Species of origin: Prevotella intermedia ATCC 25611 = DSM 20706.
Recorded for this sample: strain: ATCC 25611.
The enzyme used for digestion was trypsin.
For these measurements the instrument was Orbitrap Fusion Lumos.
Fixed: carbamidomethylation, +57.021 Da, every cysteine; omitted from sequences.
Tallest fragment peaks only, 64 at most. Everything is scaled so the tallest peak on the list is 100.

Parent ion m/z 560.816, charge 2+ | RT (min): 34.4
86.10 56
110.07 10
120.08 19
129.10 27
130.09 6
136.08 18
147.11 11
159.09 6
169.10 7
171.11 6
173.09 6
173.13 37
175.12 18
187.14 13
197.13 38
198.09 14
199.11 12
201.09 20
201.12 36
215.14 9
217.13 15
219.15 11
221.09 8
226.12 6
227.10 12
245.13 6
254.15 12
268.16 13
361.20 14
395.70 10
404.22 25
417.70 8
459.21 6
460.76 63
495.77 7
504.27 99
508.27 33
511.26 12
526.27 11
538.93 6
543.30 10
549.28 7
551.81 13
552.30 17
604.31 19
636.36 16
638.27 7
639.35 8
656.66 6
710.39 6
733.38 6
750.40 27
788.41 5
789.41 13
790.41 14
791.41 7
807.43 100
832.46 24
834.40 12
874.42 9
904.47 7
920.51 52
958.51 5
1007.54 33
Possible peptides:
  LSLGNKFWR, probability 0.99
Mods: none
Elemental formula: C53H81N15O12
Matched intensity: 57%
Bond coverage: 8 of 8
Measured neutral mass: 1119.617 Da
Fragment annotation:
807.43 → y6
504.27 → y8²⁺
460.76 → y7²⁺
86.10 → imm L/I
920.51 → y7
173.13 → a2
201.12 → b2
1007.54 → y8
508.27 → y3
750.40 → y5
120.08 → imm F
175.12 → y1
552.30 → prec-NH3²⁺
636.36 → y4
361.20 → y2
551.81 → prec-H2O²⁺
395.70 → y6-NH3²⁺
495.77 → y8-NH3²⁺
159.09 → imm W
171.11 → int LG
733.38 → y5-NH3